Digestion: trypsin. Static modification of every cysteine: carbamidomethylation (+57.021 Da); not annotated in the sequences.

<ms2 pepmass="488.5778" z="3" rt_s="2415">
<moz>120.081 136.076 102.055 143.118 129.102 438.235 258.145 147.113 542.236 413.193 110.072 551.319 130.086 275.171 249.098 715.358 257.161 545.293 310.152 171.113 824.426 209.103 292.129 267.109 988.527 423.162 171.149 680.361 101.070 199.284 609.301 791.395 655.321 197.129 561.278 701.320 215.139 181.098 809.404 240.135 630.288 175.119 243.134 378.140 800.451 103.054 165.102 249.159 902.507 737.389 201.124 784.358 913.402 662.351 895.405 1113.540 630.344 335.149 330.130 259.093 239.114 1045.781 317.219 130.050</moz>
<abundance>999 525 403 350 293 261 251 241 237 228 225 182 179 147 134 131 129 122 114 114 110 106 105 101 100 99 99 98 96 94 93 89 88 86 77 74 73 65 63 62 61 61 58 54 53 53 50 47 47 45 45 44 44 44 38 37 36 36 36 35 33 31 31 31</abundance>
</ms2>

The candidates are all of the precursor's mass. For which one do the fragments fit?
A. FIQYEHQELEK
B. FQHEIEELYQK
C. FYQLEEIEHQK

(B)
Match counts for b and y ions: 1 for A, 11 for B and 2 for C.

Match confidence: confident
Interpreted peaks: 120.081 Imm-F | 136.076 Imm-Y | 102.055 Imm-E | 129.102 y1-H2O | 438.235 y3 | 258.145 y2-NH3 | 147.113 y1 | 542.236 b4 | 413.193 b3 | 110.072 Imm-H | 551.319 y4 | 130.086 y1-NH3 | 275.171 y2 | 249.098 internal HE-H2O | 257.161 y2-H2O | 292.129 internal YQ | 267.109 internal HE | 680.361 y5 | 101.070 Imm-Q | 791.395 y6-H2O | 655.321 b5 | 215.139 internal EI-CO | 809.404 y6 | 243.134 internal EI | 784.358 b6 | 913.402 b7 | 662.351 y5-H2O | 259.093 internal EE | 239.114 internal HE-CO